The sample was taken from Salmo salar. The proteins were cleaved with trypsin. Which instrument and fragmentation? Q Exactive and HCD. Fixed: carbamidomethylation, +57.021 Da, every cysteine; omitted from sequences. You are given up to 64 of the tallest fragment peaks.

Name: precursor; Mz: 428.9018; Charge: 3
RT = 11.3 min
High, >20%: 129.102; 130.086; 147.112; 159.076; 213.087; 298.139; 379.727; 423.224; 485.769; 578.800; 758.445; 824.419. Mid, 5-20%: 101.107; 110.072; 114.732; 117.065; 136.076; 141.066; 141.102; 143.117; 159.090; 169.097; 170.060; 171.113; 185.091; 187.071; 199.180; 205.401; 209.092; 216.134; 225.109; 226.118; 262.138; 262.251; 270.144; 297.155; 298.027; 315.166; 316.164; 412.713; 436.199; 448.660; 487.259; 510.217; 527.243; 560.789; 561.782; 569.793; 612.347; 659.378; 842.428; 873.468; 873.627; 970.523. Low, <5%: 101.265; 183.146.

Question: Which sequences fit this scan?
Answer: KGEPDVQRIDK
Confidence: 0.99

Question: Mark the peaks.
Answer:
147.112 y1 +K
262.138 y2 +D
659.378 y5 +QRI
758.445 y6 +V
379.727 y6(2+)
873.468 y7 +D
970.523 y8 +P
485.769 y8(2+)
578.800 y10(2+) +GE
315.166 b3 +KGE
527.243 b5 +PD
569.793 b10(2+)
129.102 y1-H2O
130.086 y1-NH3
169.097 b2-NH3
297.155 b3-H2O
298.139 b3-NH3
510.217 b5-NH3
560.789 b10-H2O(2+)
101.107 a1
423.224 prec-NH3(3+)
159.076 GE-CO internal
185.091 PD-CO internal
187.071 GE internal
213.087 PD internal

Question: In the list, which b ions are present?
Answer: b3, b5 and b10.

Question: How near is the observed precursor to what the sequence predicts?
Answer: Using the theoretical m/z of 428.9017, one obtains an error of +0.2 ppm.

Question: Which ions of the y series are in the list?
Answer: y1, y2, y5, y6, y7, y8 and y10.